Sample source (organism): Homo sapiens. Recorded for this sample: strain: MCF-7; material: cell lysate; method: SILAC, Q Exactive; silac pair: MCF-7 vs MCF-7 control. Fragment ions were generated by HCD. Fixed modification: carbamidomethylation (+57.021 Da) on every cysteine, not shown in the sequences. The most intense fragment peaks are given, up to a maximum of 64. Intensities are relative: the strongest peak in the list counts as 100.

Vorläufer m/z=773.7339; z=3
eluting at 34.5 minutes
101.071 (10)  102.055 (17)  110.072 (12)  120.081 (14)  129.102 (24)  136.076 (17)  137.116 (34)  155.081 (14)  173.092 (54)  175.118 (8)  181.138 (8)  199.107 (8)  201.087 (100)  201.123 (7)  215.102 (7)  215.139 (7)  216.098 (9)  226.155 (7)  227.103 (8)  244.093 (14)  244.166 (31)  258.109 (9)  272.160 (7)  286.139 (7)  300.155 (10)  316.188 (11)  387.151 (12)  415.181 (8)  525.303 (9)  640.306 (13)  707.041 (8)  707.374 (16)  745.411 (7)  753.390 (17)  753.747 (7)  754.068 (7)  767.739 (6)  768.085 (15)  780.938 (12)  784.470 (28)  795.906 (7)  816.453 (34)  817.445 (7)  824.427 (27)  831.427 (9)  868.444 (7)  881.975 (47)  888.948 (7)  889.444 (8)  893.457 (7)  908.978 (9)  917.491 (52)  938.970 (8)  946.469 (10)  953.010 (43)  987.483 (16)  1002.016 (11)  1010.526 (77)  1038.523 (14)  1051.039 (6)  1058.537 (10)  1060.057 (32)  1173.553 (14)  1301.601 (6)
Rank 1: AEVDAAMAARPHSIDGRVVEPK (90%)
Molecular formula: C98H163N31O32S; Calculated mass: 2318.1801 Da; Bonds covered: 10 of 21; Species: Homo sapiens; Order not shown by the fragments: A1-E2, R10-D15, G16-E20, P21-K22
Peak annotations: imm(E) (102.055) | imm(H) (110.072) | y1-H2O (129.102) | a2 (173.092) | internal-EP-CO (199.107) | b2 (201.087) | internal-SI (201.123) | internal-VD (215.102) | y2-H2O (226.155) | internal-EP (227.103) | y2 (244.166) | internal-DAA (258.109) | a3 (272.160) | internal-VDA (286.139) | b3 (300.155) | b4 (415.181) | y20³⁺ (707.041) | y20³⁺+i (707.374) | y13²⁺ (745.411) | parent-H2O³⁺ (767.739) | y14²⁺ (780.938) | y7 (784.470) | y15²⁺ (816.453) | y16²⁺ (881.975) | y17-NH3²⁺ (908.978) | y17²⁺ (917.491) | y18²⁺ (953.010) | y19-NH3²⁺ (1002.016) | y19²⁺ (1010.526) | b20²⁺ (1038.523) | y20-H2O²⁺ (1051.039) | y20²⁺ (1060.057)